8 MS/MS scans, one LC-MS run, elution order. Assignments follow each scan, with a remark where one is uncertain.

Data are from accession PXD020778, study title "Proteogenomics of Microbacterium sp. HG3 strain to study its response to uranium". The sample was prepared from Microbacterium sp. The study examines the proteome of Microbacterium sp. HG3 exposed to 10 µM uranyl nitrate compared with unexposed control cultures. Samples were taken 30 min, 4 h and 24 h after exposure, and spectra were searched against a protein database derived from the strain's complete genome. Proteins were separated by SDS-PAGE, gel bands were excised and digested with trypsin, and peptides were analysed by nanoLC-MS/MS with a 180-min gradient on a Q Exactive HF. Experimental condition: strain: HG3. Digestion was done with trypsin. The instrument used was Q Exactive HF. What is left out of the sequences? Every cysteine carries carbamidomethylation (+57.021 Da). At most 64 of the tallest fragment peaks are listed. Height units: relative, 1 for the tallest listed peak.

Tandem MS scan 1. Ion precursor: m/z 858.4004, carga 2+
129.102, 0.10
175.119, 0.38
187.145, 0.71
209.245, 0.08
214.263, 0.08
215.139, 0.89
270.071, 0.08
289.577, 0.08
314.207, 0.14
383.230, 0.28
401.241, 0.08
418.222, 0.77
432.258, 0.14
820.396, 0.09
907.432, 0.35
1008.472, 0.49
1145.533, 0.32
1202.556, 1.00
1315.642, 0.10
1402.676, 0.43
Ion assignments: none
Likeliest peptide: none found

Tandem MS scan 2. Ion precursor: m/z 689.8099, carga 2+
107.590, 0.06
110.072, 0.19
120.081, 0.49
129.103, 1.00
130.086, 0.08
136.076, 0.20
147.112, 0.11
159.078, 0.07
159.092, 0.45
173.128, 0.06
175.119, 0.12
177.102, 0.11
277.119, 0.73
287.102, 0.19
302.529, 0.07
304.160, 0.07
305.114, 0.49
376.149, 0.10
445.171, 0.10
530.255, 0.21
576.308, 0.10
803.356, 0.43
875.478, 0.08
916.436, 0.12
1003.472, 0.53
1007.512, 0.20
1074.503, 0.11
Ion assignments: none
Likeliest peptide: no confident match

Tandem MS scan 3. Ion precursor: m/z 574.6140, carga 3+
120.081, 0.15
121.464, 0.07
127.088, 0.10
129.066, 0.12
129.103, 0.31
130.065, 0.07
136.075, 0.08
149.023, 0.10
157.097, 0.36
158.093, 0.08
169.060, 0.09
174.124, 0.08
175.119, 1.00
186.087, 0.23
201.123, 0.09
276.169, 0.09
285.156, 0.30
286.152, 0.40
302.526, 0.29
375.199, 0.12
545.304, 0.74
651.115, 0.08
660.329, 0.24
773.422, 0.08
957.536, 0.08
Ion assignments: none
Likeliest peptide: no peptide assigned

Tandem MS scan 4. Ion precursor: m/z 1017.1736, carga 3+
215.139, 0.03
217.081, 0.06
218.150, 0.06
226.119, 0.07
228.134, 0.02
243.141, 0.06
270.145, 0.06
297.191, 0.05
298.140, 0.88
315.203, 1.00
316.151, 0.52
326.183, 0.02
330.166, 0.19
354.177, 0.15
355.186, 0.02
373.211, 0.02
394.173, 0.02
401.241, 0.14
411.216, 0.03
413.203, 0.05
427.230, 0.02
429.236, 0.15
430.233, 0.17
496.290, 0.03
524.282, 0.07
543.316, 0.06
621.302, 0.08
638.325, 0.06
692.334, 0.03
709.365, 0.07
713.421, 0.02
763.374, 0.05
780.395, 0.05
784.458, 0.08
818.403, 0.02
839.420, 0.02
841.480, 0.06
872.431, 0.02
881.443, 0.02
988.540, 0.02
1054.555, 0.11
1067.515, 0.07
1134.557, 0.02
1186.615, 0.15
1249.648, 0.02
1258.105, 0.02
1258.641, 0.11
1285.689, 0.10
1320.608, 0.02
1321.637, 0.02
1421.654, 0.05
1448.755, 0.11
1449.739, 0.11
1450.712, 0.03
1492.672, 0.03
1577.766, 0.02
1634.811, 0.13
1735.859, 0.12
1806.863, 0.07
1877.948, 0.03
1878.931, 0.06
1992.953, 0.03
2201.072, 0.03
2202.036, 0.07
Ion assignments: none
Likeliest peptide: no confident match

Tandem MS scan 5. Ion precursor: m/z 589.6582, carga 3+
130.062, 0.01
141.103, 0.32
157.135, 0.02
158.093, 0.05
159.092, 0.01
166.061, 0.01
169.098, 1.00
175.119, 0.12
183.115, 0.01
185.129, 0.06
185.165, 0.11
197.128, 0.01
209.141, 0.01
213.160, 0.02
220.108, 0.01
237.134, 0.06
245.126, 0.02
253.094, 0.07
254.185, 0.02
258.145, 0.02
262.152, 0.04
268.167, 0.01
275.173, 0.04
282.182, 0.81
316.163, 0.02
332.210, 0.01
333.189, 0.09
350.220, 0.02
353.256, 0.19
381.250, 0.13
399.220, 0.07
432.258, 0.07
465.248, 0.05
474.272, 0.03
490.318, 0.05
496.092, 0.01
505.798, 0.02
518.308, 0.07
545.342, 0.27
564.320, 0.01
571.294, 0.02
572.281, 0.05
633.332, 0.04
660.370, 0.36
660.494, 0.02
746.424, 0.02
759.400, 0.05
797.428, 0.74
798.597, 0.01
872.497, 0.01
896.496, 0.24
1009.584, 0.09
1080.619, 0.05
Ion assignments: 175.119 [y1 +R], 660.370 [y6], 797.428 [y7 +H], 399.220 [y7^2+], 258.145 [b5^2+], 158.093 [y1-NH3]
Likeliest peptide: SEVKALRDAHAELTAR [very low, 20%] / VLDPVIEELGLDTTPR [very low, 15%]

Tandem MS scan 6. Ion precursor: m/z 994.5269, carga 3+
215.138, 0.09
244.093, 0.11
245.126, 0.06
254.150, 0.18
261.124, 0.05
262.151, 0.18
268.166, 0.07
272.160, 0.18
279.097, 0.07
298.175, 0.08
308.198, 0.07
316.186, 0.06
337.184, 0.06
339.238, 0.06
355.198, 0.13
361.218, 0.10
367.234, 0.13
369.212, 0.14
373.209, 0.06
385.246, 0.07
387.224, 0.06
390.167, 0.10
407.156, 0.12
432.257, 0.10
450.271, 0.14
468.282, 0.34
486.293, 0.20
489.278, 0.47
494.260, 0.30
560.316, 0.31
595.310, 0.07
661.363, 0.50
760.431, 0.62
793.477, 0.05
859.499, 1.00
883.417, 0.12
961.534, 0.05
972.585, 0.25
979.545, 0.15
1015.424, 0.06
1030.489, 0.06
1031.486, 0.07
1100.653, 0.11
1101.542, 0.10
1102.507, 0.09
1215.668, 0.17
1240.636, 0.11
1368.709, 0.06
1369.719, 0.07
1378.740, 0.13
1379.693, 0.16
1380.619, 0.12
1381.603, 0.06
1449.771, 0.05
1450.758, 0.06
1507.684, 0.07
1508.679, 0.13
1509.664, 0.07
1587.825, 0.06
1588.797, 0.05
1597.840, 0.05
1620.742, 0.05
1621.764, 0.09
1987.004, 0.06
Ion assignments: none
Likeliest peptide: none found

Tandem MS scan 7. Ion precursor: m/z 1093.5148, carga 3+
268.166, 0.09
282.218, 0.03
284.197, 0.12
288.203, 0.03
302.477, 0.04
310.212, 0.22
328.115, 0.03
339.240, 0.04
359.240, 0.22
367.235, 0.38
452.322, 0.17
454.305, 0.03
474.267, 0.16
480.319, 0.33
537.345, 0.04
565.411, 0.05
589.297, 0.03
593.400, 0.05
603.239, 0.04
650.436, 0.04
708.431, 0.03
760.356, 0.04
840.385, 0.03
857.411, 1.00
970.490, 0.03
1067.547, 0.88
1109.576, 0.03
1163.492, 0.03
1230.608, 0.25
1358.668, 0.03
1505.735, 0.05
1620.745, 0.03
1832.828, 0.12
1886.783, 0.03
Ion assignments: none
Likeliest peptide: not identified

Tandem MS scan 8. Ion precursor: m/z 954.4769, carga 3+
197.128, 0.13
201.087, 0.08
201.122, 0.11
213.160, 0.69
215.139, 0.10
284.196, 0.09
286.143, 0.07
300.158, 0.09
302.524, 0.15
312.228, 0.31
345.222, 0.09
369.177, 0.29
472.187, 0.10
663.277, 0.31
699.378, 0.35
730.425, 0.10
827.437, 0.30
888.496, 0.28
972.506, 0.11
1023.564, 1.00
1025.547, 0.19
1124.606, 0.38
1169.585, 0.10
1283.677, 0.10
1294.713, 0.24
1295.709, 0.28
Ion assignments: none
Likeliest peptide: not identified
Seems to contain ions of: IVVLDSPQMDALVALGITPVGAPEIGAGR (3+, m/z 953.86): 213.160 [b2], 312.228 [b3], 699.378 [y7], 827.437 [y9], 1023.564 [y11], 1124.606 [y12], 1169.585 [b11], 1294.713 [y14]